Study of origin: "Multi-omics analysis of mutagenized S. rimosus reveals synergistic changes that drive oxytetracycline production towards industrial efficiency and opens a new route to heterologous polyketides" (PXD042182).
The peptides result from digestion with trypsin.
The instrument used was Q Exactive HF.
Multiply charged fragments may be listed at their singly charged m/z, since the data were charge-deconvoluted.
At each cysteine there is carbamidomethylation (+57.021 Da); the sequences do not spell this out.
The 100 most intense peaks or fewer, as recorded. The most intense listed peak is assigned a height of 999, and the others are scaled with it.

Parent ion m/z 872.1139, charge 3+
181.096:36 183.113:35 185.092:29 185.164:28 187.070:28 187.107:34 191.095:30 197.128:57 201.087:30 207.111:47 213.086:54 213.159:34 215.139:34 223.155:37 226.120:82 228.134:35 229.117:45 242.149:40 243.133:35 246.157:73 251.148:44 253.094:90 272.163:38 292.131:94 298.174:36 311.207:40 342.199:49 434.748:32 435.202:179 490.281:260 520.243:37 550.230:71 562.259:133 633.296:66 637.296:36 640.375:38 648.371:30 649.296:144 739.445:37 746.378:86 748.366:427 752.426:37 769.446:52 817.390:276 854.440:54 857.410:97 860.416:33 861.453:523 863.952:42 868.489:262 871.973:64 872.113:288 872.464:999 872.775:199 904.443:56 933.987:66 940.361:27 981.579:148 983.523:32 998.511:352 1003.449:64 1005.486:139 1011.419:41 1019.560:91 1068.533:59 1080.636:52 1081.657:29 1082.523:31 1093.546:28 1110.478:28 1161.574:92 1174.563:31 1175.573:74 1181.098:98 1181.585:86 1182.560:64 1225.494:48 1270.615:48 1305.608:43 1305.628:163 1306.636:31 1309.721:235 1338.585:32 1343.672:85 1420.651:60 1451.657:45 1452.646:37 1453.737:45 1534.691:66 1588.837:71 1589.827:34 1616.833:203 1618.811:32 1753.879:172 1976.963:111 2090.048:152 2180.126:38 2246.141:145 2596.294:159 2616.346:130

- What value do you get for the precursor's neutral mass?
  2613.320 Da [(m/z − 1.00728) × 3].

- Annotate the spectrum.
  int LV-CO 185.164
int LV 213.159
int EL-CO 215.139
int HL-CO 223.155
int VE 229.117
int QL 242.149
int EL 243.133
int HL 251.148
b7++ 434.748
y3 435.202
y4 550.230
b5 640.375
y5 649.296
b6 739.445
y6 748.366
y14++ 817.390
y7 861.453
b7 868.489
parent+++ 872.113
b16++ 933.987
b8 981.579
b17++ 983.523
y8 998.511
b9 1080.636
y9 1161.574
y11 1305.628
y11 isotope 1306.636
b11 1309.721
y12 1420.651
y13 1534.691
a14 1588.837
b14 1616.833
b15 1753.879
b19 2180.126

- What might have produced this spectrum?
    LREQLVELVNDGSYHLVVDMER (near certain)